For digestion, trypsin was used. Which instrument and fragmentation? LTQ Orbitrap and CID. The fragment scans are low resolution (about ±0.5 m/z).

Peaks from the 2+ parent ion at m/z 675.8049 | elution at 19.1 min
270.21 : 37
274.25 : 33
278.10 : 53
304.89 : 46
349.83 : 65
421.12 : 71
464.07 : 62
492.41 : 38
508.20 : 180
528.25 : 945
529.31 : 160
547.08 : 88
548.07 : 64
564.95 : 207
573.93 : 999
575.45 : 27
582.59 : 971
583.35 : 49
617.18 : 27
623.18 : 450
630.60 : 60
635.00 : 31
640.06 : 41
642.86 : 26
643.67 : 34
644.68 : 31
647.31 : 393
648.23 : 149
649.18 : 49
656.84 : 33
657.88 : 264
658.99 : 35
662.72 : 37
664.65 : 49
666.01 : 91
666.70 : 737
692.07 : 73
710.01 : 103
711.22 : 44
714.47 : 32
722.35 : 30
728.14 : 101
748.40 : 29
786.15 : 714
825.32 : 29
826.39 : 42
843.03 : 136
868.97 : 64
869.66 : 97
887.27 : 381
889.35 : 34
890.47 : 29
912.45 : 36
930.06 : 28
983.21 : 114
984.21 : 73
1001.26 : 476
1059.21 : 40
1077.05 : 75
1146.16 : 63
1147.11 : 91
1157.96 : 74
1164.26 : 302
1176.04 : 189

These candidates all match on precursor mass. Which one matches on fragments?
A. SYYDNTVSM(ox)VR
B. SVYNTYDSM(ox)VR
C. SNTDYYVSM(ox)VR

Candidate B. Counting the matched b and y ions gives 9 for A, 17 for B and 8 for C.

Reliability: almost certain
Fragment annotation:
421.12: y3+
508.20: y4+
623.18: y5+
786.15: y6+
887.27: y7+
1001.26: y8+
1164.26: y9+
582.59: y9++
464.07: b4+
564.95: b5+
728.14: b6+
843.03: b7+
930.06: b8+
983.21: y8-H2O+
547.08: b5-H2O+
710.01: b6-H2O+
1059.21: b9-H2O+
666.70: precursor-H2O++